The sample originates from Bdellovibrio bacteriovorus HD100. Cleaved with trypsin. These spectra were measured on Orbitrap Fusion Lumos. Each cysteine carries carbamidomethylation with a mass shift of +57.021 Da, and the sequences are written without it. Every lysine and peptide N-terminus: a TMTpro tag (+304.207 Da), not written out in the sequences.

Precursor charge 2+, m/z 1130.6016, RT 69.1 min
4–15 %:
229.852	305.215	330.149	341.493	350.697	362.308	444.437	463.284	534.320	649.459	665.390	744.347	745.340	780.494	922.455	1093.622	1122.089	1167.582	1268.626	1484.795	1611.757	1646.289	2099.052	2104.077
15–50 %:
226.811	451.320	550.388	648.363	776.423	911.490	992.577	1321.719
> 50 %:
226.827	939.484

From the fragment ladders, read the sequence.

Neutral precursor mass: 2259.189 Da, from m/z 1130.6016 at charge 2+.

y ladder, starting at 19.018 for water plus a proton, read from the C-terminus:
y1 451.320: +432.302 = K(+304.21)
y2 550.388: +99.068 = V
y3 649.459: +99.071 = V
y4 780.494: +131.035 = M
y6 992.577: +212.083 = a gap, perhaps D + P
y7 1093.622: +101.045 = T
y9 1321.719: +228.097 = a gap, perhaps D + L/I, or E + V, or M + P, or N + N
Gap between the last y ion and the whole peptide (MH+): 938.48 = residues left unassigned

The b series is read from the N-terminus and starts from a proton (1.007):
b2 463.284: +462.277 = a gap, perhaps A + S, or G + T, after taking off the terminal +304.21
b3 534.320: +71.036 = A
b4 648.363: +114.043 = N
b5 776.423: +128.060 = Q
b6 939.484: +163.061 = Y
b8 1167.582: +228.098 = a gap, perhaps D + L/I, or E + V, or M + P, or N + N
b9 1268.626: +101.044 = T
b? 1611.757: +343.131 = residues left unassigned
Whole peptide (MH+, less water) minus the last b ion: 630.43 = residues left unassigned

These steps get as far as <462.277>ANQY<228.098>T<212.083>MVVK, leaving the gaps open.

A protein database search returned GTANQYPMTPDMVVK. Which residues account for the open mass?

- [TMTpro]-GT: calculated 462.276, observed 462.277
- PM: calculated 228.093, observed 228.098
- PD: calculated 212.080, observed 212.083
Its calculated mass is 2259.189 Da, and the precursor gives 2259.189.

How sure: firm, 99%
Peak annotations: 305.215 tag ion, 330.149 int PMT, 451.320 y(1), 463.284 b(2), 534.320 b(3), 550.388 y(2), 648.363 b(4), 649.459 y(3), 776.423 b(5), 780.494 y(4), 911.490 a(6), 922.455 b(6)-NH3, 939.484 b(6), 992.577 y(6), 1093.622 y(7), 1122.089 precursor-NH3^2, 1167.582 b(8), 1268.626 b(9), 1321.719 y(9), 1611.757 b(12)